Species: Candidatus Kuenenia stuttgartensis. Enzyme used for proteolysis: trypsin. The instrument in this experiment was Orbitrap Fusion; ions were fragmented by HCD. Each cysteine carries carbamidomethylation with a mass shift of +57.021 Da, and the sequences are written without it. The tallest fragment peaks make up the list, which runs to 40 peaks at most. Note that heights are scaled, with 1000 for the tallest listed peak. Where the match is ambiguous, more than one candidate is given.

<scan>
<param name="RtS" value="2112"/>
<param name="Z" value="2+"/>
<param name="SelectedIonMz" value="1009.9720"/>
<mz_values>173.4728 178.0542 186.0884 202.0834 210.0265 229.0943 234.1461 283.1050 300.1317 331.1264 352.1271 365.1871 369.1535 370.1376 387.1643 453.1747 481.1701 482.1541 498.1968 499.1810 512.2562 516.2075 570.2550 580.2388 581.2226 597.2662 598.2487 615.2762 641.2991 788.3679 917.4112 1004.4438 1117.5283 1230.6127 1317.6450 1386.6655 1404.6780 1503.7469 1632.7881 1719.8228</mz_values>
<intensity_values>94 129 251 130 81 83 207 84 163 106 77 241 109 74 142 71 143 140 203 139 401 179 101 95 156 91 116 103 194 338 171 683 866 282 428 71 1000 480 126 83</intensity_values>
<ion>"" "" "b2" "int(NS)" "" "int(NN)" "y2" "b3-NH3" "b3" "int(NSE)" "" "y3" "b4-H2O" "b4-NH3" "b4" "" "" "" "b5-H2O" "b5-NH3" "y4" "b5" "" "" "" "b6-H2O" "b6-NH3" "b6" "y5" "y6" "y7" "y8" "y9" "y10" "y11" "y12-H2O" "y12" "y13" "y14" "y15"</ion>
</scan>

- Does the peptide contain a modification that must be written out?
  No, none to report.

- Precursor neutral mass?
  2017.929 Da, from (m/z − 1.00728) × 2.

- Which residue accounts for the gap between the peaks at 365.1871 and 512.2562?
  They sit 147.0691 apart, and that matches phenylalanine (F) (residue mass 147.0684).

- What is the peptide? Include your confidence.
  - ANNSEVSSILSEFEFMSK: very strong

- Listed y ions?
  y2, y3, y4, y5, y6, y7, y8, y9, y10, y11, y12, y13, y14 and y15.

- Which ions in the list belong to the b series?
  b2, b3, b4, b5 and b6.

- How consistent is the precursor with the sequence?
  -0.4 ppm, based on a calculated m/z of 1009.9724.

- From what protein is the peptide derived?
  DUF4340 domain-containing protein (KsCSTR_20450, Q1Q2S8, Kuenenia stuttgartiensis), residues 81 to 98; the same sequence is also encoded elsewhere (other genes: 1).